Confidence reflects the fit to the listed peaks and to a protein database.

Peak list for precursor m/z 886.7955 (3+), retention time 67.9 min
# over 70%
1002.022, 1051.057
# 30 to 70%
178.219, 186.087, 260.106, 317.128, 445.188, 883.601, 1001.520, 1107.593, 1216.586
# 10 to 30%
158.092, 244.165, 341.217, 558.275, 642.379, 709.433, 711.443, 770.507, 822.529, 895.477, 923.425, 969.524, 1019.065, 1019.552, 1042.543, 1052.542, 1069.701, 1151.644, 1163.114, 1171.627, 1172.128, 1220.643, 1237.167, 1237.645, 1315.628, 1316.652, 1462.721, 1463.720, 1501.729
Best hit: NAMQIVGFM[Oxidation]DHEAESVLAVVAAVLK, 0.90
PTMs: oxidation on M9; Monoisotopic mass: 2657.3557 Da; Precursor mass error: +3.4 ppm; Share of listed intensity explained: 63%; Bond coverage: 8 of 24; Organism: Homo sapiens; Stretches of unproven order: N1-A2, G7-E14, S15-V16, A18-K25
Interpreted peaks: a2 at 158.092 | b2 at 186.087 | MQ internal at 260.106 | b3 at 317.128 | QIV internal at 341.217 | b4 at 445.188 | b5 at 558.275 | y8 at 770.507 | y9 at 883.601 | y19-CH4SO^2 at 969.524 | y19^2 at 1001.520 | y19^2 M+1 at 1002.022 | y20-NH3^2 at 1042.543 | y20^2 at 1051.057 | y11 at 1069.701 | y21^2 at 1107.593 | y22-NH3^2 at 1163.114 | y22^2 at 1171.627 | y22^2 M+1 at 1172.128

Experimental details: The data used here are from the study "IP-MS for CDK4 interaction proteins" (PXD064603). The biological material was derived from Homo sapiens. Flag immunoprecipitation-mass spectrometry was used to find proteins that interact with CDK4, seeking deubiquitinases that control CDK4 stability. HEK-293T cells were transfected with Flag-tagged CDK4 or an empty Flag vector and the anti-Flag pull-downs were compared. Recorded for this sample: strain: HEK-293T; material: cells; genotype: Flag-CDK4 overexpression; treatment: anti-Flag immunoprecipitation; time: 48 h after transfection; extract: Flag M2-agarose pull-down, SDS-PAGE. The protein sample was treated with trypsin for digestion. The instrument was Orbitrap Fusion Lumos, and the fragmentation method was HCD.